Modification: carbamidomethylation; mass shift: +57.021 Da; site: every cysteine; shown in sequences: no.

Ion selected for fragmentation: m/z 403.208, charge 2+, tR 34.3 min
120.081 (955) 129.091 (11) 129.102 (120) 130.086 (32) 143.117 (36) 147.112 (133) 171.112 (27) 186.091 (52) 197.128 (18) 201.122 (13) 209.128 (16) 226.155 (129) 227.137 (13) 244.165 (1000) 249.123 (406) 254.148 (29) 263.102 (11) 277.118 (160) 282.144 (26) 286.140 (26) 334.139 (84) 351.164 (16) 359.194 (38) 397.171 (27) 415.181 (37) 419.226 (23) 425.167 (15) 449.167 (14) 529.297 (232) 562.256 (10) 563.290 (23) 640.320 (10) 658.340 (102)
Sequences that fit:
* FEGIDPK, probability 0.99
Modified residues: none; Theoretical neutral mass: 804.4018 Da; Explained intensity: 92%; Cleavages seen: 6 of 6; Termini: one end was not made by the enzyme
Matched peaks: imm F = 120.08; y1-H2O = 129.10; y1-NH3 = 130.09; internal GI-CO = 143.12; y1 = 147.11; internal GI = 171.11; y2-H2O = 226.16; y2-NH3 = 227.14; y2 = 244.17; a2 = 249.12; b2 = 277.12; internal GID = 286.14; b3 = 334.14; y3 = 359.19; internal EGID = 415.18; y5 = 529.30; b5 = 562.26; y6 = 658.34

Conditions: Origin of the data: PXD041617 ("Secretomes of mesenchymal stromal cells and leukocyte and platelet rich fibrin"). This one is from Homo sapiens. Sample conditions: material: L-PRF conditioned medium; extract: conditioned medium, 3 kDa ultrafiltration. The digesting enzyme was trypsin. The instrument was LTQ Orbitrap Elite, and the fragmentation method was HCD.